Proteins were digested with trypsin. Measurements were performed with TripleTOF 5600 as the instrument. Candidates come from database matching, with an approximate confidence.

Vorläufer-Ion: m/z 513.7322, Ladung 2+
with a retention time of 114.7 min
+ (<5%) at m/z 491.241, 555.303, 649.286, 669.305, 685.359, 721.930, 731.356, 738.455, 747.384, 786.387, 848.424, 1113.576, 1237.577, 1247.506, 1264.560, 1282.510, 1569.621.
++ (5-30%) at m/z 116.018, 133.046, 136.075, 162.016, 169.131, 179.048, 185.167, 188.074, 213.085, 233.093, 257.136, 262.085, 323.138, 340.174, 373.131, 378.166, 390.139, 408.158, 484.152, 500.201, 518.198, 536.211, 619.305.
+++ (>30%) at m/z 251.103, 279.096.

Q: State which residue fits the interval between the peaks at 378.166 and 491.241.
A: A difference of 113.075 is observed; it matches leucine or isoleucine (L/I), residue mass 113.084.

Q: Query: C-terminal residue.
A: C (cysteine).

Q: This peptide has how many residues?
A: 8 residues.

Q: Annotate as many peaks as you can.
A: 136.075 -> immonium Y, 179.048 -> y1, 251.103 -> a2, 262.085 -> y2-18, 279.096 -> b2, 378.166 -> b3, 390.139 -> y3-18, 408.158 -> y3, 491.241 -> b4, 518.198 -> y4-18, 536.211 -> y4, 619.305 -> b5, 649.286 -> y5, 848.424 -> b7

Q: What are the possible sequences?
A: DYVLQQTC(cam) [98%]

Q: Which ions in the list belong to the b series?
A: b2, b3, b4, b5 and b7.

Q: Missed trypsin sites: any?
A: No site was missed.